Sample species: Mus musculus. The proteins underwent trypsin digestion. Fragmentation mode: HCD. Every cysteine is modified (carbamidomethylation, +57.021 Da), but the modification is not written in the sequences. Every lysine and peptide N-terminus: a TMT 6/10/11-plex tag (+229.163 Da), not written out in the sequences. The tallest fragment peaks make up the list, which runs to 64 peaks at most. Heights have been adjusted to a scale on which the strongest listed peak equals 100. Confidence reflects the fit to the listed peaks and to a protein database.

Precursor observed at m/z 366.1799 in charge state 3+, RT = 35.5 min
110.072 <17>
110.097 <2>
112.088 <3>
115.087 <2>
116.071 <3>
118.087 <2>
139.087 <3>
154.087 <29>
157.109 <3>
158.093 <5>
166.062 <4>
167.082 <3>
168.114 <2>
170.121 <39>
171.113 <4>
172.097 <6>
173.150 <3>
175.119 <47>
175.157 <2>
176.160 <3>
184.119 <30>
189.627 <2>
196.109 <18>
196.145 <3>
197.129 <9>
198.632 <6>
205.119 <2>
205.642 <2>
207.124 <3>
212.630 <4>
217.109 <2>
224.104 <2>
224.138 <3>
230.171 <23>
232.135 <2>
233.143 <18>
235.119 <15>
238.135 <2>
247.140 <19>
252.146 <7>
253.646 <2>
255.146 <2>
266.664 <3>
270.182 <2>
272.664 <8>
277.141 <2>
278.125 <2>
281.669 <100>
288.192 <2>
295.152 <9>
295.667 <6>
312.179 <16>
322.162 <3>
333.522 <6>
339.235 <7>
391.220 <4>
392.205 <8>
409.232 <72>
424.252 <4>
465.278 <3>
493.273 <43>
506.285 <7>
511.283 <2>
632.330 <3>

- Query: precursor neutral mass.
  Neutral mass: 1095.518 Da; formula: (m/z − 1.00728) × 3.

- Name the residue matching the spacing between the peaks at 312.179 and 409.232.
  The observed gap, 97.053, agrees with the residue mass of proline (P), 97.053.

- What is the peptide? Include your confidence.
  HGS(+79.97)PPHR (99%)

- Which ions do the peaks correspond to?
  175.119 y1; 312.179 y2; 409.232 y3; 205.119 y3(2+); 506.285 y4; 253.646 y4(2+); 184.119 b1(2+); 424.252 b2; 212.630 b2(2+); 157.109 y1-H2O; 158.093 y1-NH3; 295.152 y2-NH3; 391.220 y3-H2O; 392.205 y3-NH3; 632.330 y6-H3PO4; 493.273 b3-H3PO4; 247.140 b3-H3PO4(2+); 295.667 b4-H3PO4(2+); 339.235 a1; 333.522 precursor-H3PO4(3+); 207.124 internal-PH-CO; 235.119 internal-PH; 110.072 imm. H; 112.088 imm. R-NH3; 230.171 whole tag